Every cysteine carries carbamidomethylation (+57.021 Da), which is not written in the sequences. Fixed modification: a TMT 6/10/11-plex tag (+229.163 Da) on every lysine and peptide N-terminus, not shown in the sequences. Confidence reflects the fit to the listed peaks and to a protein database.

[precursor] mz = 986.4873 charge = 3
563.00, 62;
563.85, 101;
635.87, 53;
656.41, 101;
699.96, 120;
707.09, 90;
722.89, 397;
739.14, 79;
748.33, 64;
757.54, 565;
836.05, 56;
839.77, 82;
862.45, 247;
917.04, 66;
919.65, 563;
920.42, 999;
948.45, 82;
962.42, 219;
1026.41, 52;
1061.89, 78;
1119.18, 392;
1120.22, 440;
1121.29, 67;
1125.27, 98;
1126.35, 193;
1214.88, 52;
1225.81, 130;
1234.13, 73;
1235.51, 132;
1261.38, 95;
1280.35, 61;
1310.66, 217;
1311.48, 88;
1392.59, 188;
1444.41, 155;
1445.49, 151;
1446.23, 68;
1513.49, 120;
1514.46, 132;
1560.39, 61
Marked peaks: y6 (707.09) | y7 (836.05) | y10 (1119.18) | y13 (1444.41) | y13++ (722.89) | b5 (739.14) | b9 (1125.27) | b9++ (563.00) | b10++ (656.41) | b11++ (699.96) | b12 (1513.49) | b12++ (757.54) | b14++ (862.45) | b15++ (920.42) | b19++ (1126.35) | b21++ (1225.81) | b22++ (1261.38) | b23++ (1310.66) | b24++ (1392.59) | b12-H2O++ (748.33) | y13 13C (1445.49) | b12 13C (1514.46)
Suggested sequence: THSAITLGDWSDPLDPDAEAQAVYR [99%]
Formula: C127[13C]4H198N33[15N]O44
Mass error: -0.2 ppm
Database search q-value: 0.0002
Protein match: RasGAP-activating-like protein 1 (Rasal1, Q9Z268)
Species: Mus musculus
Precursor neutral mass: 2956.440 Da
Residues whose order the peaks leave open: T1-I5, T6-D9, P13-L14, P16-A18, A20-Q21

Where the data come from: Material from Mus musculus was analysed. The peptides result from digestion with trypsin. MS2 fragmentation method: CID. Expect fragment mass errors of up to 0.5 m/z.